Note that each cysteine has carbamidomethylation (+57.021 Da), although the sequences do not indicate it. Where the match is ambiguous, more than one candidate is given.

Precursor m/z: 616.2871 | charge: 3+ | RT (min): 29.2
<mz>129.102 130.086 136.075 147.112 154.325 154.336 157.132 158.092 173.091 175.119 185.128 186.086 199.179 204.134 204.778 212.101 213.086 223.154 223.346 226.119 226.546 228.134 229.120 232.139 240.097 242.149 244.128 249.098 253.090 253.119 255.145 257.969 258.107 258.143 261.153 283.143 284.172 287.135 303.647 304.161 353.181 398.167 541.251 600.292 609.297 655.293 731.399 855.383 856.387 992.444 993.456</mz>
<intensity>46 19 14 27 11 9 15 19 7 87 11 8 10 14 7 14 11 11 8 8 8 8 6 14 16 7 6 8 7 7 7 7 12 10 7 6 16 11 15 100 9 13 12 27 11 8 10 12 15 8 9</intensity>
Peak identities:
147.11  y1
284.17  y2
541.25  y4
655.29  y5
855.38  y7
992.44  y8
258.11  b2
129.10  y1-H2O
130.09  y1-NH3
240.10  b2-H2O
353.18  b3-H2O
609.30  b6-H2O
993.46  y8+i
Interpretation: QEINAAVEHAENPCHK
Probability correct: 0.90
Also possible: none
PTMs: only the fixed ones
Theoretical neutral mass: 1845.8428 Da
Precursor error: -1.8 ppm
Backbone bonds with an ion: 7 of 15
From protein: TBC1 domain family member 31 (TBC1D31, Q96DN5)
Position in protein: 976-991
Organism: Homo sapiens
Order not shown by the fragments: Q1-E2, I3-E8, A10-E11, P13-C14

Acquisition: The study's record names Caenorhabditis elegans and Homo sapiens. Proteins were proteolysed with trypsin. MS instrument: Q Exactive HF | fragmentation: HCD.